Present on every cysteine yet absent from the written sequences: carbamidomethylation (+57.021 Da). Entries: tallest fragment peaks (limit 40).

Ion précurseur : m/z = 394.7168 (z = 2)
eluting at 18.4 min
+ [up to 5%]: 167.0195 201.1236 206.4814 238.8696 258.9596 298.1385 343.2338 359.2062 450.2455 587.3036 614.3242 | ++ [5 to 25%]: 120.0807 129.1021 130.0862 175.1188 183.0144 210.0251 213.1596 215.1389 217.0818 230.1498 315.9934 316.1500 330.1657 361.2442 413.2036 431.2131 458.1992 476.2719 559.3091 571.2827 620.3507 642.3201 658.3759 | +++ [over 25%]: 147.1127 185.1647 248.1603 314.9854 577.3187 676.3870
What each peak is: 147.1127 y1; 571.2827 b5; 642.3201 b6; 129.1021 y1-H2O; 130.0862 y1-NH3; 201.1236 y2-NH3; 614.3242 a6
Leading candidate: KQNEAAK (prob. 0.45); EVVDPTK isolated at M+1 (prob. 0.30); another sequence or form (prob. 0.25)
Measured neutral mass: 787.419 Da

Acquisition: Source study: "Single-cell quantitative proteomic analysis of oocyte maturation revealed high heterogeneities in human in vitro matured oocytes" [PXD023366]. Taxonomy: Homo sapiens. Digested with trypsin. Note that the data were acquired on Q Exactive HF with HCD fragmentation.